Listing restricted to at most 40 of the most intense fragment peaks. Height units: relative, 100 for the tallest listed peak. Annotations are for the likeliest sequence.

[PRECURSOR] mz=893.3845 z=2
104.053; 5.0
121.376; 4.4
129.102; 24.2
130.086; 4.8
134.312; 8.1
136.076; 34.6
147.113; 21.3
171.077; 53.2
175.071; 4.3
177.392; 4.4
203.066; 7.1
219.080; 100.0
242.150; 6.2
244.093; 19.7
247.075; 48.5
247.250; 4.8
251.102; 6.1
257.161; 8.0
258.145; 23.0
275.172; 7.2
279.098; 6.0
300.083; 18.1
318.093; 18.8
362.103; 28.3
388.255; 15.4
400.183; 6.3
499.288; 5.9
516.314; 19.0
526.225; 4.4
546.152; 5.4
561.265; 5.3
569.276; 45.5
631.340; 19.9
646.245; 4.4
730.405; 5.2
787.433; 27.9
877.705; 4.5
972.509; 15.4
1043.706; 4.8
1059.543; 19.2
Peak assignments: 147.113: y1 +K | 275.172: y2 +Q | 388.255: y3 +L | 516.314: y4 +Q | 631.340: y5 +D | 730.405: y6 +V | 787.433: y7 +G | 972.509: y9 +GQ | 1059.543: y10 +S | 247.075: b2 +DM | 362.103: b3 +D | 129.102: y1-H2O | 130.086: y1-NH3 | 257.161: y2-H2O | 258.145: y2-NH3 | 499.288: y4-NH3 | 546.152: b5-H2O | 219.080: a2 | 175.071: int DS-CO | 203.066: int DS | 242.150: int QL | 244.093: int DQ | 251.102: int YS | 279.098: int DY | 300.083: int DSD-H2O | 318.093: int DSD | 400.183: int QGVD | 104.053: immonium M | 136.076: immonium Y
Sequence: DMDSDYSGQGVDQLQK
Posterior probability: 0.99
Modifications: none
Elemental formula: C72H112N20O31S
Bond coverage: 11 of 15
Protein's organism: Mus musculus
Neutral mass: 1784.754 Da
Stretches of unproven order: D1-M2, S4-Y6, G8-Q9

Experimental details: Species: Mus musculus. Proteins were cut into peptides with trypsin. The experiment used HCD for fragmentation.